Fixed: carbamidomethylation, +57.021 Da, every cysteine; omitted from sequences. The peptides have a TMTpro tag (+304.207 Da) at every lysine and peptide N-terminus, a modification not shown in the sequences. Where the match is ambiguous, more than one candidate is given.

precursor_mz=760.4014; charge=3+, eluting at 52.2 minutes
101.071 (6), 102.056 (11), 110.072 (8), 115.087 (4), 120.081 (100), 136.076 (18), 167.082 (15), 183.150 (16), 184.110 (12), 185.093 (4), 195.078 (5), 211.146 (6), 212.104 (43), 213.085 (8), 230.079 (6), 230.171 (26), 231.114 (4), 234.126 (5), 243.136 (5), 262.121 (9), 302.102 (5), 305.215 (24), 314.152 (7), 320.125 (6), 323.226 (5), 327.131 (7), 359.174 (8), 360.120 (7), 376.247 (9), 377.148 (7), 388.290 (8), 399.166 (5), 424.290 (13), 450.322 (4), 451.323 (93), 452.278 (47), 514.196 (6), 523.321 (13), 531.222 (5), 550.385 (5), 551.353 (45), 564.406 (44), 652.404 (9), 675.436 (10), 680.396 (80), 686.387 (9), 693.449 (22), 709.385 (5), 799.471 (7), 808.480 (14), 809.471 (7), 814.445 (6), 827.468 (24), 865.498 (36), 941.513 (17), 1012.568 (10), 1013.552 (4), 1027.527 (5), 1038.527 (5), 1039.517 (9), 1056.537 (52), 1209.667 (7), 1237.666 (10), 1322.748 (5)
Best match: FVEFNDPNFGDELK
P(correct): 99%
Molecular formula: C93[13C]14H157N19[15N]4O31 | Calculated monoisotopic mass: 2278.1767 Da | Bonds covered: 11 of 13 | Protein match: Transformation/transcription domain-associated protein (Trrap, Q80YV3) | Species: Mus musculus | Residues the ladder does not order: F1-V2, P7-N8
Fragment assignments: F immonium = 120.08, y1 = 451.32, b3 = 680.40, b6 = 1056.54, b2 = 551.35, y2 = 564.41, int. PN = 212.10, y5 = 865.50, b4 = 827.47, intact tag = 305.22, y3 = 693.45, b5 = 941.51, y4 = 808.48, a1 = 424.29, int. PN-CO = 184.11, E immonium = 102.06, y3-H2O = 675.44, y6 = 1012.57, b6-NH3 = 1039.52, a3 = 652.40, int. FN = 262.12, int. PNF = 359.17, a4 = 799.47, int. FND = 377.15, int. NDP = 327.13, int. ND = 230.08, int. FGD = 320.13, int. PNFGD = 531.22, b6-H2O = 1038.53, int. FN-CO = 234.13, int. EL = 243.14, int. GDE = 302.10

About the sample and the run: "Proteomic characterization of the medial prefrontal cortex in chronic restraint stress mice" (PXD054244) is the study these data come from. Taxon: Mus musculus. Sample conditions: material: medial prefrontal cortex. enzyme=trypsin. The instrument was Orbitrap Fusion Lumos.